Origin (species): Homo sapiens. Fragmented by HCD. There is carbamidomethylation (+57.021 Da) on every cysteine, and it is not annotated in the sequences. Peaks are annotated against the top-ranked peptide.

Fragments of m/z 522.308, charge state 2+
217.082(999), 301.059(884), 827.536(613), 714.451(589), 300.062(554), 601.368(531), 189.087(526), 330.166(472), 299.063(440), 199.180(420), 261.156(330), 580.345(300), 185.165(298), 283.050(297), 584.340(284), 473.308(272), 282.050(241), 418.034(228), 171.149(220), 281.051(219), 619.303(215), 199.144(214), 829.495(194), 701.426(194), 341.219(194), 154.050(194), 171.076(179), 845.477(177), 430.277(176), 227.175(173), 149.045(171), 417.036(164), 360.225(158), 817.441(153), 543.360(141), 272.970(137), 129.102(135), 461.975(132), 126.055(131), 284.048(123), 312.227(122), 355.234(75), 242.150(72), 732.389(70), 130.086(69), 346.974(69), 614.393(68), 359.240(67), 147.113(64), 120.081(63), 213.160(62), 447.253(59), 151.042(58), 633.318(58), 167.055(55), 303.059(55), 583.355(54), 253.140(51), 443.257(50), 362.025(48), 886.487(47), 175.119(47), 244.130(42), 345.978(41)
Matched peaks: 147.11: y(1) +K, 261.16: y(2) +N, 360.23: y(3) +V, 473.31: y(4) +L, 601.37: y(5) +Q, 714.45: y(6) +I, 827.54: y(7) +L, 217.08: b(2) +SE, 330.17: b(3) +L, 129.10: y(1)-H2O, 130.09: y(1)-NH3, 244.13: y(2)-NH3, 584.34: y(5)-NH3, 189.09: a(2), 341.22: int(QLV), 355.23: int(LIQ)
Sequence: SELIQLVNK (0.99)
Modified residues: none; Formula: C46H82N12O15; Theoretical neutral mass: 1042.6023 Da; Bonds covered: 7 of 8; Protein match: Mitochondrial disaggregase (CLPB, Q9H078); Position in protein: 574-582; Measured neutral mass: 1042.601 Da; Residues the ladder does not order: S1-E2